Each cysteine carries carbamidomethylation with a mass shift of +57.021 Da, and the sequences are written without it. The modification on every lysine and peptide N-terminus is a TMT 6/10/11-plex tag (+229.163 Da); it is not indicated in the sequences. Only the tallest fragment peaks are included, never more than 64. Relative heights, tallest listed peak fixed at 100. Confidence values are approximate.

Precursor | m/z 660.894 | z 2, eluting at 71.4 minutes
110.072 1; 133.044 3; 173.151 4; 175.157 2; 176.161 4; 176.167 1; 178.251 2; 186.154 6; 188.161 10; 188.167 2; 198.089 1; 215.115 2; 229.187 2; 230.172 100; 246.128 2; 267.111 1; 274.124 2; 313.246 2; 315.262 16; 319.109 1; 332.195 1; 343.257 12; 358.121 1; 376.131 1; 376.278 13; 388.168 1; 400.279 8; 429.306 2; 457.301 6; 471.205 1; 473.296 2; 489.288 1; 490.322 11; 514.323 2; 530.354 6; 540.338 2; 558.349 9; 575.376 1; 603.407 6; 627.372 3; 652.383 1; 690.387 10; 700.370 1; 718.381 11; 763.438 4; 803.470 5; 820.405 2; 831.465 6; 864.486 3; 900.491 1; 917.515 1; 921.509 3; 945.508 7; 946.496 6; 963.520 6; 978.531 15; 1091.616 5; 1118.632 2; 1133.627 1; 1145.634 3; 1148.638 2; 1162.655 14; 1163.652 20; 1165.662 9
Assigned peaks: 376.28 = y1 +K, 490.32 = y2 +N, 603.41 = y3 +L, 763.44 = y4 +C, 864.49 = y5 +T, 921.51 = y6 +G, 978.53 = y7 +G, 343.26 = b1 +L, 400.28 = b2 +G, 457.30 = b3 +G, 558.35 = b4 +T, 718.38 = b5 +C, 831.47 = b6 +L, 945.51 = b7 +N, 473.30 = y2-NH3, 540.34 = b4-H2O, 700.37 = b5-H2O, 315.26 = a1, 429.31 = a3, 530.35 = a4, 690.39 = a5, 803.47 = a6, 917.52 = a7, 652.38 = parent-NH3^2, 319.11 = int(GTC), 376.13 = int(GGTC), 388.17 = int(CLN), 133.04 = C(cam) immonium, 230.17 = cleaved tag
Match: LGGTCLNK
Assignment confidence: confident, 99%
PTMs: only the fixed ones
Elemental formula: C51[13C]8H103N13[15N]2O16S
Matched intensity: 69%
Bonds covered: 7 of 7
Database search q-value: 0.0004
Taxon: Desulfitobacterium hafniense
Precursor neutral mass: 1319.773 Da
Residues whose order the peaks leave open: none

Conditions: organism=Desulfitobacterium hafniense DCB-2. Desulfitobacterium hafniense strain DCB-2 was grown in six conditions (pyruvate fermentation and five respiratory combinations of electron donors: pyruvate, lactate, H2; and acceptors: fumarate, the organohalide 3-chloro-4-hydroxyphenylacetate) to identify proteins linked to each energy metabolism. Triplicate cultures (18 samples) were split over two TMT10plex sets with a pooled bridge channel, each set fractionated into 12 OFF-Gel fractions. The sample: strain: DCB-2; material: cells; extract: OFF-Gel peptide fraction; fraction: 12. The digestion used trypsin. MS2 spectra: HCD, acquired on Orbitrap Fusion Lumos.